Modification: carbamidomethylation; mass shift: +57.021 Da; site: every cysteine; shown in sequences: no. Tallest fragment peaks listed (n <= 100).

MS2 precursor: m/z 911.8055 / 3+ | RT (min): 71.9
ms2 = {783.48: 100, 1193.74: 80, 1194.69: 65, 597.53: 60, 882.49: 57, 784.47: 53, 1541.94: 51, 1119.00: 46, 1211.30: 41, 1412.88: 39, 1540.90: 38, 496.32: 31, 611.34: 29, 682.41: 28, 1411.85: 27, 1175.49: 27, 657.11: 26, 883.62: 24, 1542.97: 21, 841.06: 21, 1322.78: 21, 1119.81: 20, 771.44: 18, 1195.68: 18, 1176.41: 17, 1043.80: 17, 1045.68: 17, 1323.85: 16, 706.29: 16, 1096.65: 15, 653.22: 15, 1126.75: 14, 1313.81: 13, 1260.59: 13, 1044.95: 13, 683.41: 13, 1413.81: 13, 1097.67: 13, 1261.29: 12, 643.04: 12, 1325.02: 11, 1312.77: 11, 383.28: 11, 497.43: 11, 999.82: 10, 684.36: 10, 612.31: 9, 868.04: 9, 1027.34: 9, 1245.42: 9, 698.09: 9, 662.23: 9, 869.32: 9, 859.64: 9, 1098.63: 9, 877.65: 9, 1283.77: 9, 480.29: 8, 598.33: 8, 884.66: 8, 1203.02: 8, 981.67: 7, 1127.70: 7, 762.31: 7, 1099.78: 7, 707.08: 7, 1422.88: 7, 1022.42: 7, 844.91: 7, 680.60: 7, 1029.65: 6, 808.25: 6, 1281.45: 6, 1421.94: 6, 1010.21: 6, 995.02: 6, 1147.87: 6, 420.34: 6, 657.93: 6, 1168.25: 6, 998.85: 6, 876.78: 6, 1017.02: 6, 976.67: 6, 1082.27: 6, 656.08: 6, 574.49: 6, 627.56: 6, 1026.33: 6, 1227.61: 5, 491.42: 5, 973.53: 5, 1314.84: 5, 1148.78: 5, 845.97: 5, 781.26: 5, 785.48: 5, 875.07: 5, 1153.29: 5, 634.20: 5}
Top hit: TLVALFTDHQWVEPS(fo)VVTADLHAR - probable, 90%
Mods: formylation on S15
Monoisotopic mass: 2732.3922 Da
Share of listed intensity explained: 56%
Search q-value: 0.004
Precursor neutral mass: 2732.395 Da
Stretches of unproven order: T1-L2, V3-L5, F6-Q10, H22-R24
Annotated peaks:
mz,ion
383.28,y3
496.32,y4
611.34,y5
682.41,y6
783.48,y7
882.49,y8
981.67,y9
491.42,y9++
1096.65,y10
1193.74,y11
597.53,y11++
1322.78,y12
662.23,y12++
1421.94,y13
1119.00,y19++
1260.59,y22++
1126.75,b10
1312.77,b11
657.11,b11++
1411.85,b12
706.29,b12++
1540.90,b13
859.64,y15-H2O++
480.29,b5-H2O
868.04,b15-H2O++
497.43,y4 isotope
612.31,y5 isotope
683.41,y6 isotope
784.47,y7 isotope
883.62,y8 isotope
1097.67,y10 isotope
1127.70,b10 isotope
1194.69,y11 isotope
1323.85,y12 isotope

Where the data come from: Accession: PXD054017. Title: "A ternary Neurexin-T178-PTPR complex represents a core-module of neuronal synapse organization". The study's record names Mus musculus and Rattus norvegicus. Recorded for this sample: material: brain membrane fraction; treatment: affinity purification with anti-NLGN3; method: Orbitrap Elite, CID top10. The digesting enzyme was trypsin. The experiment used CID for fragmentation. The fragment scans are low resolution (about ±0.5 m/z).